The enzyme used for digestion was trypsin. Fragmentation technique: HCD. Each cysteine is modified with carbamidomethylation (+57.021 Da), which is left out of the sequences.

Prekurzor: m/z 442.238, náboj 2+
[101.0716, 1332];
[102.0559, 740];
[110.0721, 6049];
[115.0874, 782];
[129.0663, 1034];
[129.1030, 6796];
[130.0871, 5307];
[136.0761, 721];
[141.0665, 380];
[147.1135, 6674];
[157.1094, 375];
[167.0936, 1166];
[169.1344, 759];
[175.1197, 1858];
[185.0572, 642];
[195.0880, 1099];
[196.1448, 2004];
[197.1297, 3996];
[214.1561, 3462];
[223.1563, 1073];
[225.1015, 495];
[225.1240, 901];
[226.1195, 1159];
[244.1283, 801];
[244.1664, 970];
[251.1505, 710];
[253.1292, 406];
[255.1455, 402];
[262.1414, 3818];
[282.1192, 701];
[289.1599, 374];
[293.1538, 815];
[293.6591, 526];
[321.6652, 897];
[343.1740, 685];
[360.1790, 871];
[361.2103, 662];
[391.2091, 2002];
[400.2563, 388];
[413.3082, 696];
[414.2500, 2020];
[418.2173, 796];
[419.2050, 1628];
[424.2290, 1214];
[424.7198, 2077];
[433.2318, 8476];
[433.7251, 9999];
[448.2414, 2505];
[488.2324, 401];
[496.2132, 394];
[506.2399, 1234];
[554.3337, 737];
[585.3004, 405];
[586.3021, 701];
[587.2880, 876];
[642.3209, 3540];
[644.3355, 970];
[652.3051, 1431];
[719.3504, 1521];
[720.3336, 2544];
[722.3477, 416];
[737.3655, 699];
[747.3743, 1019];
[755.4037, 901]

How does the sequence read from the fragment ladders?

Precursor m/z 442.238 at 2+ works out to 882.461 Da neutral mass.

y ladder, starting at 19.018 for water plus a proton, read from the C-terminus:
y1 147.1135: +128.0957 = K
y2 262.1414: +115.0279 = D
y3 361.2103: +99.0689 = V
y4 448.2414: +87.0311 = S
y5 585.3004: +137.0590 = H
y6 642.3209: +57.0205 = G
y7 755.4037: +113.0828 = L/I
Interval from the last y ion to the full peptide (MH+): 128.07 = Q

Match = QLGHSVDK, mass (calc.) = 882.456 Da. The ladders do not distinguish L from I.

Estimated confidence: high, 99%
Labelled peaks: 101.07 a1, 110.07 imm(H), 129.10 y1-H2O, 130.09 y1-NH3, 147.11 y1, 167.09 GH-CO internal, 195.09 GH internal, 214.16 a2, 225.12 b2-NH3, 244.13 y2-H2O, 253.13 b5-H2O++, 262.14 y2, 282.12 GHS internal, 293.15 y5++, 321.67 y6++, 360.18 b7-H2O++, 361.21 y3, 418.22 b4-H2O, 419.21 b4-NH3, 433.23 prec-H2O++, 433.73 prec-NH3++, 448.24 y4, 506.24 b5-NH3, 585.30 y5, 642.32 y6, 719.35 b7-H2O, 720.33 b7-NH3, 737.37 b7, 755.40 y7